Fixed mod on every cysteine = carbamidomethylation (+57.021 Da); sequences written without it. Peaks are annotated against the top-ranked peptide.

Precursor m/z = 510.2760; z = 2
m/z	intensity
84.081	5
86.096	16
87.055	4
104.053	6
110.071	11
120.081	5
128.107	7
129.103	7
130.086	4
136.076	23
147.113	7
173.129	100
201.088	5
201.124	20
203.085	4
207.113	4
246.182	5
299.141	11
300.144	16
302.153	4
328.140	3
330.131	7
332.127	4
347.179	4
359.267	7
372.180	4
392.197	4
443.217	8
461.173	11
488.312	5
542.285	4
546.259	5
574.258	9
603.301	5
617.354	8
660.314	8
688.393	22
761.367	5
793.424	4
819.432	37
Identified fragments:
y1: 147.113
y2: 246.182
y3: 359.267
y4: 488.312
y5: 617.354
y6: 688.393
y7: 819.432
b2: 201.124
y1-H2O: 129.103
y1-NH3: 130.086
a2: 173.129
AE internal: 201.088
MA internal: 203.085
AEE internal: 330.131
MAE internal: 332.127
EEL internal: 372.180
AEEL internal: 443.217
MAEE internal: 461.173
immonium K-NH3: 84.081
immonium L/I: 86.096
immonium M: 104.053
Ranked matches:
#1 SIMAEELVK - confident, 99%
PTMs: none; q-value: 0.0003; Protein: TATA element modulatory factor (TMF1, P82094); Residues: 1015-1023; Taxon: Homo sapiens

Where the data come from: The analysed material came from Homo sapiens. Sample details: strain: HCCLM3; material: cells; treatment: ionizing irradiation; extract: CRTC2 pull-down, tryptic digest. Proteins were cut into peptides with trypsin. Peptides were fragmented with HCD and the spectra were recorded on Orbitrap Eclipse.